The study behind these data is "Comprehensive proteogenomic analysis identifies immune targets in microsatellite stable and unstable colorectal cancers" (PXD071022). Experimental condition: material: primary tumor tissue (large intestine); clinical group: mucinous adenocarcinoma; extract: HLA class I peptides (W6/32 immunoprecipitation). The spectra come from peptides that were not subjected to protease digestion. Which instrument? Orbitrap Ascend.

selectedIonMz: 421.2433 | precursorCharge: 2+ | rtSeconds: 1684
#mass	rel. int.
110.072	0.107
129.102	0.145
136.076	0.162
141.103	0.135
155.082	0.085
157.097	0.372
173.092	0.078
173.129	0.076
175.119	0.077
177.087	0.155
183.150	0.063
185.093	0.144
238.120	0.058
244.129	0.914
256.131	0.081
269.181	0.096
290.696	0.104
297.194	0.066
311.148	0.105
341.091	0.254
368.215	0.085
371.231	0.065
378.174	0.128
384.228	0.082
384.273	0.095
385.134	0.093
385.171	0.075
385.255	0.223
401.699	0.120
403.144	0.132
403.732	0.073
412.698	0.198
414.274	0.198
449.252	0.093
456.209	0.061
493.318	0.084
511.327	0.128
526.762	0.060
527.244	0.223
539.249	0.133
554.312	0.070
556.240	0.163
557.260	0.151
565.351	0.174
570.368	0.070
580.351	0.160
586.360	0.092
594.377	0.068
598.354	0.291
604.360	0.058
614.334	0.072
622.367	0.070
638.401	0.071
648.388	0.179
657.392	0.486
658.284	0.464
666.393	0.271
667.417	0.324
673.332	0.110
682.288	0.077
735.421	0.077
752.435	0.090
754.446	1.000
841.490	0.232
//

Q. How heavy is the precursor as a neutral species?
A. The neutral mass is 840.472 Da, from (m/z − 1.00728) × 2.

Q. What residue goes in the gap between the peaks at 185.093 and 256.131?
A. The gap comes to 71.038. The residue that fits is alanine (A), residue mass 71.037.

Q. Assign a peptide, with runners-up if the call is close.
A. SPAKTLPGA - near certain, 99%

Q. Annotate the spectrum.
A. 157.097 a2; 185.093 b2; 238.120 b3-H2O; 244.129 y3; 256.131 b3; 297.194 int(PAK); 384.228 b4; 414.274 int(AKTL); 511.327 int(PAKTL); 570.368 a6; 580.351 b6-H2O; 586.360 y6; 598.354 b6; 657.392 y7; 752.435 b8; 754.446 y8

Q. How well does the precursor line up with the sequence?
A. The calculated m/z is 421.2425, so the error is +1.8 ppm.

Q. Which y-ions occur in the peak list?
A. y3, y6, y7 and y8.

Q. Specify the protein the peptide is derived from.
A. DNA repair protein REV1 (REV1, Q9UBZ9), residues 1097 to 1105.